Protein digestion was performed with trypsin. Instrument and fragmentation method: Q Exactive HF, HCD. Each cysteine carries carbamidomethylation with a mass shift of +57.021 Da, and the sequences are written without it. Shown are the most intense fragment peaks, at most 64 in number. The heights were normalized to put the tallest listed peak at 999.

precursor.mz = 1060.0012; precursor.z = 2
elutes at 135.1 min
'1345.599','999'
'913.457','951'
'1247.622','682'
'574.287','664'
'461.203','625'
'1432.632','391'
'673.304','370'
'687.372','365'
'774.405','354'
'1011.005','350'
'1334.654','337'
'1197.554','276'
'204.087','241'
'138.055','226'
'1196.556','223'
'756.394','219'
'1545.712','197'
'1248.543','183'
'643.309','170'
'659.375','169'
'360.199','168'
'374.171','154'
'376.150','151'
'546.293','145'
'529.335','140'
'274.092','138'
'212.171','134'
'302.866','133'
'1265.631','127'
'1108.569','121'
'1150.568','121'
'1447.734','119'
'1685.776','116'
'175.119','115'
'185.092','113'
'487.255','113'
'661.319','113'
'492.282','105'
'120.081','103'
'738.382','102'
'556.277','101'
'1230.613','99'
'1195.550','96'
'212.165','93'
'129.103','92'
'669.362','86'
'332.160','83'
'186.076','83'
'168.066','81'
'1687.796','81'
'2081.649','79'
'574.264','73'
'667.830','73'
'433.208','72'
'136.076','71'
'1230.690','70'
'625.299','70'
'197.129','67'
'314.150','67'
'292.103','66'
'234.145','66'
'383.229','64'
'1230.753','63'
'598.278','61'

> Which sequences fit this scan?
SPFEIISPPAS(ph)PPEMVGQR
Est. probability: 0.99
Could also be: n/a

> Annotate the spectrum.
175.119 y1; 360.199 y3; 913.457 y8; 1248.543 y11; 1345.599 y12; 673.304 y12²⁺; 1432.632 y13; 1545.712 y14; 185.092 b2; 332.160 b3; 461.203 b4; 574.287 b5; 687.372 b6; 774.405 b7; 1150.568 y11-H3PO4; 1247.622 y12-H3PO4; 1334.654 y13-H3PO4; 667.830 y13-H3PO4²⁺; 1447.734 y14-H3PO4; 314.150 b3-H2O; 556.277 b5-H2O; 669.362 b6-H2O; 756.394 b7-H2O; 1108.569 b11-H3PO4; 433.208 a4; 546.293 a5; 659.375 a6; 1011.005 precursor-H3PO4²⁺; 374.171 int(PFE); 487.255 int(PFEI); 120.081 imm. F

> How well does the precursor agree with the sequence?
The m/z calculates to 1060.0001, so the error is +1.0 ppm.